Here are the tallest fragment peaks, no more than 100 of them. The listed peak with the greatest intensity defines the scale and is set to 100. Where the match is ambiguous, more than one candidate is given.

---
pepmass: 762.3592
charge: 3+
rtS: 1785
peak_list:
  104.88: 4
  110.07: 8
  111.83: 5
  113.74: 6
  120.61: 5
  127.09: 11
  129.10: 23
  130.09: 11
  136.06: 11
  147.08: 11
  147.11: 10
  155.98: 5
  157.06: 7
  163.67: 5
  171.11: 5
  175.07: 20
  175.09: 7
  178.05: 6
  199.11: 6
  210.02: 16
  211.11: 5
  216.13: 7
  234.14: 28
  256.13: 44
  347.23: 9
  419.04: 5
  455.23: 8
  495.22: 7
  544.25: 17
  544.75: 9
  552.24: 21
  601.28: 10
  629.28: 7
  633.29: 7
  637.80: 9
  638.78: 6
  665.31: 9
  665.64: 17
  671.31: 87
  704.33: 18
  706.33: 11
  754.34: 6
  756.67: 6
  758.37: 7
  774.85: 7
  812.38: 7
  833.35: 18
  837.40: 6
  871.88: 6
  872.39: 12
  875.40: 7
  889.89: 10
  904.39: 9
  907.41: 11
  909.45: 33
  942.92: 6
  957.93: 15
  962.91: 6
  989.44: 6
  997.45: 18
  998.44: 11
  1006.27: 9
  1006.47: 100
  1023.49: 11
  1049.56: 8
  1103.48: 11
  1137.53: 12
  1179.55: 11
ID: SSVPTAGHHHHNNPGGGYMLSK, 0.99
Elemental formula: C97H145N33O30S; Theoretical neutral mass: 2284.0556 Da; Precursor error: +0.1 ppm; Intensity explained: 65%; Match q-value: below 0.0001; Protein: Glutamate receptor ionotropic, NMDA 2B (GRIN2B, Q13224); Organism: Homo sapiens
Annotated peaks: 110.07: H immonium | 129.10: y1-H2O | 130.09: y1-NH3 | 147.08: a2 | 147.11: y1 | 157.06: b2-H2O | 171.11: internal PT-CO | 175.07: b2 | 199.11: internal PT | 216.13: y2-H2O | 234.14: y2 | 256.13: b3-H2O | 347.23: y3 | 455.23: y9^2+ | 495.22: internal YMLS | 601.28: internal PTAGHH | 629.28: y12-NH3^2+ | 637.80: y12^2+ | 671.31: y19^3+ | 704.33: y20^3+ | 706.33: y13^2+ | 756.67: p-NH3^3+ | 774.85: y14^2+ | 812.38: y8 | 871.88: y16^2+ | 904.39: b18^2+ | 907.41: y17^2+ | 909.45: y9 | 957.93: y18^2+ | 997.45: y19-H2O^2+ | 1006.47: y19^2+ | 1023.49: y10 | 1137.53: y11

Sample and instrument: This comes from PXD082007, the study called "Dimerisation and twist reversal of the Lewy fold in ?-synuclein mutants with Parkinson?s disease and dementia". The sample derives from Homo sapiens. Sample conditions: material: brain; extract: sarkosyl-insoluble fraction; clinical group: Parkinson's disease; method: label-free LC-MS/MS, Q Exactive Plus. Enzyme used for proteolysis: trypsin. Method used for fragmentation: HCD.